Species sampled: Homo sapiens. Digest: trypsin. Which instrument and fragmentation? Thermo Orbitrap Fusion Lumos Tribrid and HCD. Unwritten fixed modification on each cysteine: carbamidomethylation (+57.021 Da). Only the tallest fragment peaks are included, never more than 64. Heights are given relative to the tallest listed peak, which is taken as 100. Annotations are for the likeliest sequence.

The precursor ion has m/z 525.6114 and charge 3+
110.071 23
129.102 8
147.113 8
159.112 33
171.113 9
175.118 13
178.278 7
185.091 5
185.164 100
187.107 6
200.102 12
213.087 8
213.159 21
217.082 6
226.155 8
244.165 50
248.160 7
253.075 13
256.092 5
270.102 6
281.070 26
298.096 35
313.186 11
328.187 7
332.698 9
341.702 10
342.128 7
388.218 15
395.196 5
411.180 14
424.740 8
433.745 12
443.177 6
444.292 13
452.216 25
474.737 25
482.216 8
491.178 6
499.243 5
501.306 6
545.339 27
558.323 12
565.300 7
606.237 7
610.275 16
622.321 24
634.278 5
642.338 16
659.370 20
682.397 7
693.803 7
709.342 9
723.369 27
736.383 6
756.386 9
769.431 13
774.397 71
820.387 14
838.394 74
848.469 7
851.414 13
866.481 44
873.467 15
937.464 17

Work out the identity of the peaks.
{"y1 +R": 175.118, "y4 +VVA": 444.292, "y5 +T": 545.339, "y6 +H": 682.397, "y6 2+": 341.702, "y7 +S": 769.431, "y8 +P": 866.481, "y8 2+": 433.745, "b2 +CH": 298.096, "b3 +L": 411.180, "b4 +A": 482.216, "b5 +Q": 610.275, "b6 +V": 709.342, "y6-H2O 2+": 332.698, "y8-H2O": 848.469, "y8-H2O 2+": 424.740, "a2": 270.102, "LAQ internal": 313.186, "H immonium": 110.071}

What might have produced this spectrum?
CHLAQVPSHTVVAR
ID confidence: confident, 99%

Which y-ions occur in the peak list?
y1, y4, y5, y6, y7 and y8.